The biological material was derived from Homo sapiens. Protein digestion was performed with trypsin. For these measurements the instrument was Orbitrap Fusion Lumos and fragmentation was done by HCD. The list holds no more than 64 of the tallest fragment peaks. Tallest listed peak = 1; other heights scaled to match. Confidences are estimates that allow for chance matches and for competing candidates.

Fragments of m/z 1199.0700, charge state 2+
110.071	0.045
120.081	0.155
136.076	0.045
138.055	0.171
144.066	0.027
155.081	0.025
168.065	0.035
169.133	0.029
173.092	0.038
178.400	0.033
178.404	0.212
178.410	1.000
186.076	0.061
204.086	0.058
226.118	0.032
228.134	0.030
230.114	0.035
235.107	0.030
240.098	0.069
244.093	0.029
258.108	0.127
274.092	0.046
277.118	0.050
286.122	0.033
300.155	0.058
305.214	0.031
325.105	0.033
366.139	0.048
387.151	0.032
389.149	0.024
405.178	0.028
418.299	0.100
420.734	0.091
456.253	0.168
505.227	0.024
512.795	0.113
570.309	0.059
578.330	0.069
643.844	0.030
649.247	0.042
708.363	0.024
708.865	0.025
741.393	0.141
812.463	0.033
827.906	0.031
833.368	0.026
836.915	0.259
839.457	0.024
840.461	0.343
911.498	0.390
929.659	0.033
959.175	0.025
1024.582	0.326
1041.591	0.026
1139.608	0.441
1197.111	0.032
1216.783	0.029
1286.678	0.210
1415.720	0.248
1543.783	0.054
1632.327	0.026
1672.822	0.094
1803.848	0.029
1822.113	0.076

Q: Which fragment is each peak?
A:
mz,ion
120.081,Imm-F
136.076,Imm-Y
155.081,int AT-H2O
173.092,int AT
230.114,int AAS
240.098,int EQ-H2O
258.108,int EQ
277.118,int FE
300.155,int ALD
305.214,whole tag
387.151,int EQE
389.149,int QEM
405.178,int FEQ
418.299,b1
505.227,y6-H2O
578.330,b2
741.393,b3
812.463,a4
840.461,b4
911.498,b5
1024.582,b6
1139.608,b7
1286.678,b8
1415.720,b9
1543.783,b10
1672.822,b11
1803.848,b12

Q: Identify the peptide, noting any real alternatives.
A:
  (tmtpro)-LC(cam)YVALDFEQEMATAASSS 0.99